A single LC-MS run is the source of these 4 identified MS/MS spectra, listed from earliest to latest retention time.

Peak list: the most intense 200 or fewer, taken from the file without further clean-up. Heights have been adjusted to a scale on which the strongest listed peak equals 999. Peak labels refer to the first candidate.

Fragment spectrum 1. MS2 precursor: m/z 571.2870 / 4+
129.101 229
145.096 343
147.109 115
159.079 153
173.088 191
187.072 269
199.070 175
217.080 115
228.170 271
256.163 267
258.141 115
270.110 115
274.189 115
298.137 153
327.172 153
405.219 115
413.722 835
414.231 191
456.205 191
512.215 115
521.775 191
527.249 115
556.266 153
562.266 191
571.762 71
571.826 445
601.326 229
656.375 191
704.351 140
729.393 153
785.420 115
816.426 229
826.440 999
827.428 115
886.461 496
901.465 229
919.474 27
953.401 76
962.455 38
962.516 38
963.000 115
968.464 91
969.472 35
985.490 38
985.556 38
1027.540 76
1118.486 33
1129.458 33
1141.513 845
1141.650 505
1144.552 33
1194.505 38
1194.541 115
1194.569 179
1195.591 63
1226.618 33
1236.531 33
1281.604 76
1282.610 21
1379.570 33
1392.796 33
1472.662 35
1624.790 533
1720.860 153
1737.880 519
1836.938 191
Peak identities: 968.464 y8+ | 1194.569 y10+ | 1281.604 y11+ | 1624.790 y14+ | 1737.880 y15+ | 1836.938 y16+ | 129.101 y1-H2O+ | 228.170 y2-H2O+ | 1720.860 y15-NH3+ | 270.110 b3-H2O+ | 527.249 b6-H2O+ | 145.096 a2+ | 969.472 y8+ M+1 | 1282.610 y11+ M+1
Call: ATDASVLTNKSPENQDDHLVK
Certainty: highly likely, 90%

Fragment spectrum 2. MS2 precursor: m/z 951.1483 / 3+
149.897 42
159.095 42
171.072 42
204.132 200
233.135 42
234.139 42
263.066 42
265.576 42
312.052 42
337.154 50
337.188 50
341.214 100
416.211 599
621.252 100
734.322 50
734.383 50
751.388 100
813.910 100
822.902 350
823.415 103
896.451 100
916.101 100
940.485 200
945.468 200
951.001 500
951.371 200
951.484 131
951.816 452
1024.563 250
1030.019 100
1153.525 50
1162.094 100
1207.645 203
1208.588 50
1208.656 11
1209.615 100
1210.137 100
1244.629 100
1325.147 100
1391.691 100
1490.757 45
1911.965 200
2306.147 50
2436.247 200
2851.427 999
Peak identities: 204.132 y2+ | 416.211 y4+ | 940.485 y8+ | 1207.645 y11+ | 896.451 b7+ | 1024.563 b8+ | 822.902 b14++ | 1911.965 b17+ | 1030.019 b18++ | 1162.094 b20++ | 2436.247 b21+ | 1325.147 y23-NH3++ | 813.910 b14-H2O++ | 2306.147 b20-NH3+ | 1209.615 b21-H2O++ | 945.468 precursor-NH3+++ | 2851.427 precursor+ | 621.252 internal PYSEGS | 1208.656 y11+ M+1
Call: KGYYRLDKPYSEGSPAVFYTIPDGK
Certainty: highly likely, 90%

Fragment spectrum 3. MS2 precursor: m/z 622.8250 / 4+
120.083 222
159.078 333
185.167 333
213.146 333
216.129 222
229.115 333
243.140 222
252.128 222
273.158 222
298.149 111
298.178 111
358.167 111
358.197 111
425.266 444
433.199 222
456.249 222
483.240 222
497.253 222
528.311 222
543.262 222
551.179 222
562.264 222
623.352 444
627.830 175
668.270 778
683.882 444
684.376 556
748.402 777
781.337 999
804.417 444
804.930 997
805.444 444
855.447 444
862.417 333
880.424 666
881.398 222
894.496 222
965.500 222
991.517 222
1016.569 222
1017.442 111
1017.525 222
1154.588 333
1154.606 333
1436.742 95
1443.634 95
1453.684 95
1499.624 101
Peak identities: 425.266 y3+ | 855.447 y7+ | 1154.588 y10+ | 683.882 y12++ | 456.249 y12+++ | 748.402 y13++ | 804.930 y14++ | 668.270 b6+ | 781.337 b7+ | 880.424 b8+ | 497.253 b9++ | 965.500 y8-H2O+ | 862.417 b8-H2O+
Call: EHADTNIVIELVGNKSDLDHLR
Certainty: highly likely, 90%

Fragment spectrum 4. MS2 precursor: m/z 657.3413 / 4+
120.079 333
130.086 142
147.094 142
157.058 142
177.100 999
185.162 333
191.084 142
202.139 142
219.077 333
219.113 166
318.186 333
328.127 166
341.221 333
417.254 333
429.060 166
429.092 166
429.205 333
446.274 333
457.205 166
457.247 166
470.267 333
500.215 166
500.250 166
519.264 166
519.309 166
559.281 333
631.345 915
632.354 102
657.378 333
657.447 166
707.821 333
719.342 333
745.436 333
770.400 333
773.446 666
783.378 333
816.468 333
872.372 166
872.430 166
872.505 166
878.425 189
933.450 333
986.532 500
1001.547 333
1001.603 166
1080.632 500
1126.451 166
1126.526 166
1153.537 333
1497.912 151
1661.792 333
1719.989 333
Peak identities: 446.274 y3+ | 631.345 y5+ | 872.505 y7+ | 986.532 y8+ | 770.400 y20+++ | 318.186 b3+ | 417.254 b4+ | 519.264 b9++ | 500.250 b13+++ | 130.086 y1-NH3+ | 933.450 b17-NH3++ | 177.100 a2+ | 120.079 imm. F
Call: GFIVSDFRDKFADAANQINAWIK
Certainty: highly likely, 90%

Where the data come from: Cells lysed, protein cleaned on 1D SDS-PAGE gel, trypsin digestion; nanoLC C18, 45 min gradient, TripleTOF 6600plus in SWATH mode, spectral library from gel slices. The protease used was trypsin. MS instrument: TripleTOF 6600+.